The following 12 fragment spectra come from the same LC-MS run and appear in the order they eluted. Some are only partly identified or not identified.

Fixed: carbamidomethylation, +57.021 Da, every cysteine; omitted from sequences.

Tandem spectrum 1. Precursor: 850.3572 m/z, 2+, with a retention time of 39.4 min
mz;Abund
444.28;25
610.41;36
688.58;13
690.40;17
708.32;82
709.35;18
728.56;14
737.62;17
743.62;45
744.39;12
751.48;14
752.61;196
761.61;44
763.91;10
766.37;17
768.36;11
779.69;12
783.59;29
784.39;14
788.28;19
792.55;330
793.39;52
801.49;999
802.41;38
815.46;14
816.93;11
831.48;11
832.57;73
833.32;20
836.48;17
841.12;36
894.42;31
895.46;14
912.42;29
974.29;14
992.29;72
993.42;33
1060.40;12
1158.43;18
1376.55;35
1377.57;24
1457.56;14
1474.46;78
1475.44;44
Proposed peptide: unassigned

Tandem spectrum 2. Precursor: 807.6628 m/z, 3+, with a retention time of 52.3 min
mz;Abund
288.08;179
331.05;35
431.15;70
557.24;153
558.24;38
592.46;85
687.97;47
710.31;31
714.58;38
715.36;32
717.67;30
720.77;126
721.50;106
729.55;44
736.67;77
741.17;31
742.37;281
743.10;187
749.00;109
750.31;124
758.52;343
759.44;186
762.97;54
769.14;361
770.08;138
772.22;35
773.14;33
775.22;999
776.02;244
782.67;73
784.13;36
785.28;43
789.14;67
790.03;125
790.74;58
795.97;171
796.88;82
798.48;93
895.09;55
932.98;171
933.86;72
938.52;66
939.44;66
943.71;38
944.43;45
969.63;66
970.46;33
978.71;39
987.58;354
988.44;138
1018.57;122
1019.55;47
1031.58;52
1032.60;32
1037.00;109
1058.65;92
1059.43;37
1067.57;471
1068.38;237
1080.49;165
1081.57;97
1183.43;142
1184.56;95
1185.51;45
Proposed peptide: FNSVSSYSDS[+79.9663]RKSS[+79.9663]GDGPDLR
Certainty: 0.50
Competing matches: FNSVSSYSDSRKS[+79.9663]S[+79.9663]GDGPDLR (0.25); FNSVSSYSDS[+79.9663]RKS[+79.9663]SGDGPDLR (0.15); FNSVSSYS[+79.9663]DSRKSS[+79.9663]GDGPDLR (0.05)
The doubt is over which residue is modified.
Annotated peaks for the first candidate:
288.08  y2
557.24  y5
717.67  y12^2
987.58  y17^2
1037.00  y18^2
1080.49  y19^2
720.77  y19^3
758.52  y20^3
785.28  b7
932.98  b16^2
1067.57  b19^2
895.09  y16-H3PO4^2
938.52  y17-H3PO4^2
1031.58  y19-H3PO4^2
331.05  b3-H2O
431.15  b4-NH3
714.58  b13-H3PO4^2
1018.57  b19-H3PO4^2
775.22  precursor-H3PO4^3
558.24  y5 13C

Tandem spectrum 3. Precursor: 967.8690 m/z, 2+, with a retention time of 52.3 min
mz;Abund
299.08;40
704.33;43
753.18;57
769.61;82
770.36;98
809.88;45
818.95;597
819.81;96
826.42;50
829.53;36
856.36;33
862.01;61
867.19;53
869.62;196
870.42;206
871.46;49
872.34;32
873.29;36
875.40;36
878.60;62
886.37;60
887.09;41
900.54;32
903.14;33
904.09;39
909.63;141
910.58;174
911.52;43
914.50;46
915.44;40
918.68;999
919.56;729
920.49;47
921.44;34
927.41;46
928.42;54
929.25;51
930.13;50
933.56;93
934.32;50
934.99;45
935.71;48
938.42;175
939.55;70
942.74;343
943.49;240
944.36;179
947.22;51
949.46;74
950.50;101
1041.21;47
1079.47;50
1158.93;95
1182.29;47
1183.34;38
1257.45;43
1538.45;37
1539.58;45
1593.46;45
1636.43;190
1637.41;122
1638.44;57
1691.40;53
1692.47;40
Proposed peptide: NAIPS[+79.9663]DSEADS[+79.9663]DTEVPK
Certainty: 0.55
Competing matches: NAIPS[+79.9663]DSEADSDT[+79.9663]EVPK (0.30); NAIPSDS[+79.9663]EADS[+79.9663]DTEVPK (0.05)
The doubt is over which residue is modified.
Annotated peaks for the first candidate:
1257.45  y11
1539.58  y13
770.36  y13^2
1636.43  y14
818.95  y14^2
875.40  y15^2
299.08  b3
1691.40  b15
943.49  y9-H3PO4
1538.45  y14-H3PO4
826.42  y15-H3PO4^2
862.01  y16-H3PO4^2
867.19  b9-H3PO4
947.22  b9-H2O
1593.46  b15-H3PO4
918.68  precursor-H3PO4^2
944.36  y9-H3PO4 13C
1637.41  y14 13C
1692.47  b15 13C

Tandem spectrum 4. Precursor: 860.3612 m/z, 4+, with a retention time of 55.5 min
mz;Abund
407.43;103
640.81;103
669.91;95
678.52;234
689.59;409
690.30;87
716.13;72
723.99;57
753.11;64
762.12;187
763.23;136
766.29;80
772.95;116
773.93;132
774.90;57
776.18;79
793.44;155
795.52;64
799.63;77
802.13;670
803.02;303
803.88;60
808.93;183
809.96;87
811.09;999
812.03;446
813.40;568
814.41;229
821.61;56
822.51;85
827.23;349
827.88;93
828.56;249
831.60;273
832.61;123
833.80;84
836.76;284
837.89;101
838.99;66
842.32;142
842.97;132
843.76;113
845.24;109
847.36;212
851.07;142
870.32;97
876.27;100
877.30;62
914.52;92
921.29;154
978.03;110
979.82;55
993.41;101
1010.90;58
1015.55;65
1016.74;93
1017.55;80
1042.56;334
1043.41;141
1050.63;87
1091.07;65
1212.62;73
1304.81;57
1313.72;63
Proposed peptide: TEDERIT[+79.9663]NHEDGS[+79.9663]PVNEPNETTPLTEPEK
Certainty: 0.50
Competing matches: T[+79.9663]EDERITNHEDGS[+79.9663]PVNEPNETTPLTEPEK (0.40)
The doubt is over which residue is modified.
Annotated peaks for the first candidate:
813.40  y7
407.43  y7^2
914.52  y8
1015.55  y9
678.52  y12^2
921.29  b15^2
978.03  b16^2
1042.56  b17^2
1091.07  b18^2
1212.62  b20^2
808.93  b20^3
876.27  b22^3
795.52  y7-H2O
827.23  b7-H3PO4
690.30  b12-H3PO4^2
773.93  b13-H3PO4^2
822.51  b14-H3PO4^2
993.41  b17-H3PO4^2
776.18  b20-H3PO4^3
814.41  y7 13C

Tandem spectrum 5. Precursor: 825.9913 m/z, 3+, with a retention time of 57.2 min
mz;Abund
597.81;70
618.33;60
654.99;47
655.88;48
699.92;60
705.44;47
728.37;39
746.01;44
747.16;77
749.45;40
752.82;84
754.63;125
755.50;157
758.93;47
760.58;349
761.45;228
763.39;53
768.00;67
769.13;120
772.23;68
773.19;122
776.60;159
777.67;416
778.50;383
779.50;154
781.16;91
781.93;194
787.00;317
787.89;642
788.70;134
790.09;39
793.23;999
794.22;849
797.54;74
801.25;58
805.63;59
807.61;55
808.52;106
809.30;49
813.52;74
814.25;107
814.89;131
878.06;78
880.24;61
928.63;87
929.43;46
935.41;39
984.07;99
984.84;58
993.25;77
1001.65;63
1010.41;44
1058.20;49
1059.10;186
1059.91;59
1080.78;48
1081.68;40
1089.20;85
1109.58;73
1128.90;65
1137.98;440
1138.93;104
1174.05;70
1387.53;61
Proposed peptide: MAGTMETSEMVNGAAEQRTS[+79.9663]S[+79.9663]K
Certainty: 0.35
Competing matches: MAGTMETSEMVNGAAEQRT[+79.9663]SS[+79.9663]K (0.15); MAGTMETSEMVNGAAEQRT[+79.9663]S[+79.9663]SK (0.15); MAGTMETS[+79.9663]EMVNGAAEQRTSS[+79.9663]K (0.05)
The doubt is over which residue is modified.
Annotated peaks for the first candidate:
654.99  y11^2
878.06  y15^2
928.63  y16^2
984.07  y17-H2O^2
793.23  precursor-H3PO4^3

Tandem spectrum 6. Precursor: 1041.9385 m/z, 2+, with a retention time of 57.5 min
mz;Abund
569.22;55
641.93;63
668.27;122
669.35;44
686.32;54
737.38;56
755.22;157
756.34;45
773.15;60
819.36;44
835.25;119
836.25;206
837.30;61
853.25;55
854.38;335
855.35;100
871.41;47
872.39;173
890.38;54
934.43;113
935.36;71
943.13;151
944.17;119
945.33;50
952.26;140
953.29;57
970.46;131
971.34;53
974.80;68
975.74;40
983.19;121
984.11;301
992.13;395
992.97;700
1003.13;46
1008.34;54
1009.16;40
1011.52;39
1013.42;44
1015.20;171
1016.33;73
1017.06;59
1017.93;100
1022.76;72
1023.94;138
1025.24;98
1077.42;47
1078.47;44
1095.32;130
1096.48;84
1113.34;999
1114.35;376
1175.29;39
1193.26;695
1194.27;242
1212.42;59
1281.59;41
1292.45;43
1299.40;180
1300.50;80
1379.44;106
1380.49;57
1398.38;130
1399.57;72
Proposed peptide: TS[+79.9663]SESIVSVPASSTSGS[+79.9663]PSR
Certainty: 0.15
Competing matches: TSSES[+79.9663]IVSVPASSTSGS[+79.9663]PSR (0.10); TSS[+79.9663]ESIVSVPASSTSGS[+79.9663]PSR (0.10); T[+79.9663]SSESIVSVPASSTSGS[+79.9663]PSR (0.10)
The doubt is over which residue is modified.
Annotated peaks for the first candidate:
1113.34  y11
1212.42  y12
1299.40  y13
1398.38  y14
871.41  b8
970.46  b9
1015.20  y11-H3PO4
1095.32  y11-H2O
686.32  b7-H3PO4
773.15  b8-H3PO4
853.25  b8-H2O
872.39  b9-H3PO4
952.26  b9-H2O
992.97  precursor-H3PO4^2
953.29  b9-H2O 13C
971.34  b9 13C
1096.48  y11-H2O 13C
1114.35  y11 13C
1399.57  y14 13C

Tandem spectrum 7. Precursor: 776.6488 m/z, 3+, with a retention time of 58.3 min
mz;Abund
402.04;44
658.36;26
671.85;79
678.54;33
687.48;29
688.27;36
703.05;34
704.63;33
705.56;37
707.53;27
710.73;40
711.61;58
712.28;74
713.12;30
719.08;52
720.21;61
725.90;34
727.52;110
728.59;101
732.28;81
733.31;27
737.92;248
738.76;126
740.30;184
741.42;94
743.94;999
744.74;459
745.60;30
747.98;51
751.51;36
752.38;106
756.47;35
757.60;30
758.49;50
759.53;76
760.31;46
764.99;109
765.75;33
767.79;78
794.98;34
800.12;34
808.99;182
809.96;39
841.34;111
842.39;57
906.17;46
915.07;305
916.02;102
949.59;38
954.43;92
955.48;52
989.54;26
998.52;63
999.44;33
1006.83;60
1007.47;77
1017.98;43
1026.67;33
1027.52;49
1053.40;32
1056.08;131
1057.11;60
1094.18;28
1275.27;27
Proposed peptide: GCDS[+79.9663]PDPDTSYVLTPHTEEK
Certainty: 0.99
Bond coverage: 8 of 19
Annotated peaks:
740.30  y6
841.34  y7
954.43  y8
808.99  y14^2
915.07  y16^2
998.52  y17^2
1056.08  y18^2
1275.27  b11
949.59  y17-H3PO4^2
402.04  b4-H3PO4
743.94  precursor-H3PO4^3
741.42  y6 13C
842.39  y7 13C
955.48  y8 13C

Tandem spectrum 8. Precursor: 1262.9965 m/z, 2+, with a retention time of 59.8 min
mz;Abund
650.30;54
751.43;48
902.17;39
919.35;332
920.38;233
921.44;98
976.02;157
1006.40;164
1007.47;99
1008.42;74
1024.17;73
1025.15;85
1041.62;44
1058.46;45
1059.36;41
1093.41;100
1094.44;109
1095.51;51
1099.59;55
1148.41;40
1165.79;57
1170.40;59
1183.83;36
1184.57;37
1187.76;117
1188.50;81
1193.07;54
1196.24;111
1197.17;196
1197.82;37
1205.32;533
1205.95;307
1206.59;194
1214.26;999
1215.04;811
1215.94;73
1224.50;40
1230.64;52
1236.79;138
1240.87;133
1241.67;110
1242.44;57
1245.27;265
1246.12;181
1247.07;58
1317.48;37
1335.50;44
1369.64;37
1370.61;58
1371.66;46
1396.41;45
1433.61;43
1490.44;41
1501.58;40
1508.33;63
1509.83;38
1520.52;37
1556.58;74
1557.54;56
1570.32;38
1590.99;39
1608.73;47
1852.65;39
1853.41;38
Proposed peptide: ETCSPVS[+79.9663]EGEEFSSPATNTCGAK
Certainty: 0.55
Competing matches: ETCS[+79.9663]PVSEGEEFSSPATNTCGAK (0.15); ETCSPVSEGEEFS[+79.9663]SPATNTCGAK (0.15)
The doubt is over which residue is modified.
Annotated peaks for the first candidate:
650.30  y6
751.43  y7
919.35  y9
1006.40  y10
1093.41  y11
1369.64  y13
976.02  y18^2
1852.65  y18-H3PO4
1058.46  b10-H3PO4
1501.58  b13-H2O
1214.26  precursor-H3PO4^2
920.38  y9 13C
1007.47  y10 13C

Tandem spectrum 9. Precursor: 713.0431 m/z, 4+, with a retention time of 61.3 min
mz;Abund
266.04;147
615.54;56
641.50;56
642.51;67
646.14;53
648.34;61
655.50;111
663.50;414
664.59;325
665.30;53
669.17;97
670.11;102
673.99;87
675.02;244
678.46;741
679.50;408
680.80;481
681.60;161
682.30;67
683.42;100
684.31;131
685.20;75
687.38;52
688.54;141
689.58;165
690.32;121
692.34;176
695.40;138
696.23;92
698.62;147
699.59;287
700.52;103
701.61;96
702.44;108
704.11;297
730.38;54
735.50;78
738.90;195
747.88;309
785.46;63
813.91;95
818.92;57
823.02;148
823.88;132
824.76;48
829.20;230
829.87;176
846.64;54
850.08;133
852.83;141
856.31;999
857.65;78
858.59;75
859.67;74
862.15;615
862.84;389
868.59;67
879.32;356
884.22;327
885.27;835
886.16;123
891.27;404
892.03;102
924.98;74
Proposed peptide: SRTLS[+79.9663]QSSES[+79.9663]GTLPSGPPGHTMEVSC
Certainty: 0.10
Competing matches: SRTLSQS[+79.9663]SES[+79.9663]GTLPSGPPGHTMEVSC (0.10); SRTLSQSS[+79.9663]ES[+79.9663]GTLPSGPPGHTMEVSC (0.10); SRTLS[+79.9663]QSS[+79.9663]ESGTLPSGPPGHTMEVSC (0.05)
The doubt is over which residue is modified.
Annotated peaks for the first candidate:
266.04  y2
678.46  y13^2
785.46  y15^2
813.91  y16^2
747.88  b13^2
862.15  b24^3
891.27  b25^3
655.50  b6-H3PO4
642.51  b12-H3PO4^2
738.90  b13-H2O^2
688.54  precursor-H3PO4^4

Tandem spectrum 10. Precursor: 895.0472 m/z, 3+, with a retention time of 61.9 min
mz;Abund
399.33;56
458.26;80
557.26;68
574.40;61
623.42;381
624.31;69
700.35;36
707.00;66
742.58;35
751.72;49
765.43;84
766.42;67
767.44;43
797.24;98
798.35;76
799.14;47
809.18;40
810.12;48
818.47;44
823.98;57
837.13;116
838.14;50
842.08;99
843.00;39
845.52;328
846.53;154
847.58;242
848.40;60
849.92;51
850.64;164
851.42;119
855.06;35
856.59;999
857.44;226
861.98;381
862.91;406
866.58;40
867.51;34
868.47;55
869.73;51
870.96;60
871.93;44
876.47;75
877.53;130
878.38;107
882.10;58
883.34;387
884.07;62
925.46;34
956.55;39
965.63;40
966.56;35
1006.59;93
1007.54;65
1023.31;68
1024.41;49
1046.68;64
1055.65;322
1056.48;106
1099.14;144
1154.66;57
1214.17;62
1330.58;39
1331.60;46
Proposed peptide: QETQSPTMSPLAS[+79.9663]PPSS[+79.9663]PPHYQR
Certainty: 0.60
Competing matches: QETQSPTMSPLAS[+79.9663]PPS[+79.9663]SPPHYQR (0.30)
The doubt is over which residue is modified.
Annotated peaks for the first candidate:
700.35  y5
797.24  y6
623.42  y10^2
707.00  y11^2
742.58  y12^2
847.58  y14^2
956.55  y16^2
1055.65  y18^2
1099.14  y19^2
842.08  y15-H3PO4^2
1006.59  y18-H3PO4^2
557.26  b5-NH3
861.98  precursor-H3PO4^3

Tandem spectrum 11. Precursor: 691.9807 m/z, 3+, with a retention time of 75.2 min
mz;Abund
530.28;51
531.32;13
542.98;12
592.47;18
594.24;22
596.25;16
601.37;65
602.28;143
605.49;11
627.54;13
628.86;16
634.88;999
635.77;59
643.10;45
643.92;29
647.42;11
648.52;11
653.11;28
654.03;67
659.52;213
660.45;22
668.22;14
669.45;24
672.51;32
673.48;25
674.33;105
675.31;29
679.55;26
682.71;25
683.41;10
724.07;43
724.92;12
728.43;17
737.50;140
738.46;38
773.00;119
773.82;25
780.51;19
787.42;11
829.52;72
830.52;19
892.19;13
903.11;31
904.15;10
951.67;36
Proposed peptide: GDPFLAS[+79.9663]PTS[+79.9663]DREIIAPK
Certainty: 0.55
Competing matches: GDPFLAS[+79.9663]PT[+79.9663]SDREIIAPK (0.30)
The doubt is over which residue is modified.
Annotated peaks for the first candidate:
737.50  y12^2
773.00  y13^2
829.52  y14^2
951.67  y16^2
634.88  y16^3
530.28  b5
601.37  b6
724.07  y13-H3PO4^2
602.28  y15^3 or y16-H3PO4^3
659.52  precursor-H3PO4^3
531.32  b5 13C

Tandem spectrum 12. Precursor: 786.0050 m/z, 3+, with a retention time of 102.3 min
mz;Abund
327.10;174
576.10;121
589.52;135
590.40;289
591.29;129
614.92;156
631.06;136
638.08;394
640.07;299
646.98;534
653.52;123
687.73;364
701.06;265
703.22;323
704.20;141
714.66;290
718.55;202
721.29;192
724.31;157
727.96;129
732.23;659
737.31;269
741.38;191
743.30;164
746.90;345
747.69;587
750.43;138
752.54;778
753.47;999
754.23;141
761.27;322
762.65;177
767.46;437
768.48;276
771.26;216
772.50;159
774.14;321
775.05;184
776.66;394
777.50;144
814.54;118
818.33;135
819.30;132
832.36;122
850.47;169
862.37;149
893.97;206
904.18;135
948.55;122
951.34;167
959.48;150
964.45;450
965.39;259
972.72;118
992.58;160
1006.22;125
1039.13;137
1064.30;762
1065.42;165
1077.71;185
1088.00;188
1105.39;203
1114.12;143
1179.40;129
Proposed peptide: S[+79.9663]ASSS[+79.9663]EELINTLNFLDEAQK
Certainty: 0.25
Competing matches: SASS[+79.9663]S[+79.9663]EELINTLNFLDEAQK (0.15); SAS[+79.9663]SS[+79.9663]EELINTLNFLDEAQK (0.15); S[+79.9663]ASS[+79.9663]SEELINTLNFLDEAQK (0.10)
The doubt is over which residue is modified.
Annotated peaks for the first candidate:
850.47  y7
964.45  y8
1077.71  y9
646.98  y11^2
972.72  y16^2
951.34  b8
1064.30  b9
1105.39  b19^2
832.36  y7-H2O
687.73  b12-H2O^2
992.58  b18-H3PO4^2
703.22  y6 or y12^2
753.47  precursor-H3PO4^3
965.39  y8 13C
1065.42  b9 13C

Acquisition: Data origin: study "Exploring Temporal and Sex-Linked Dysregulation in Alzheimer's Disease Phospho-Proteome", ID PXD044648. Taxonomy: Mus musculus. Sample details: material: hippocampus; time: 9 months of age; extract: TiO2-enriched phosphopeptides. Enzymatic digestion was performed using trypsin. Peptides were fragmented with CID and the spectra were recorded on LTQ Orbitrap Elite. Expect fragment mass errors of up to 0.5 m/z.